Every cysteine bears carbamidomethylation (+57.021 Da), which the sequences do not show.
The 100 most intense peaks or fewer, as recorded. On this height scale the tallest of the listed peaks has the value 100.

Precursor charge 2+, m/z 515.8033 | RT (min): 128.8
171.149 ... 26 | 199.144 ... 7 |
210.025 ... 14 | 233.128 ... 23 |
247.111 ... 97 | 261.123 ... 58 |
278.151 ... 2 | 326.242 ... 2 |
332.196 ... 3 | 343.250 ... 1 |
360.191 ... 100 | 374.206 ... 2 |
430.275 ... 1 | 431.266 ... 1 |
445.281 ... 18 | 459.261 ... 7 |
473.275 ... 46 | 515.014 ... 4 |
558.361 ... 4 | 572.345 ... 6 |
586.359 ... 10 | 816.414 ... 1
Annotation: y2 +PM at 247.11 | y3 +I at 360.19 | y4 +I at 473.28 | y5 +V at 572.35 | b2 +VV at 199.14 | b4 +PY at 459.26 | a2 at 171.15 | a4 at 431.27 | PY-CO internal at 233.13 | PY internal at 261.12 | VII internal at 326.24 | PYVII internal at 586.36
Peptide: VVPYVIIPM
Confidence in the match: near certain
PTMs: none
Precursor error: -1.2 ppm
Matched intensity: 89%
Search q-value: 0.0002
Neutral mass: 1029.592 Da
Specificity: one end was not made by the enzyme
Stretches of unproven order: P3-Y4, P8-M9

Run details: This sample is of Salmo salar origin. The sample: material: blood plasma. Proteins were subjected to digestion with trypsin. Instrument of acquisition: Q Exactive.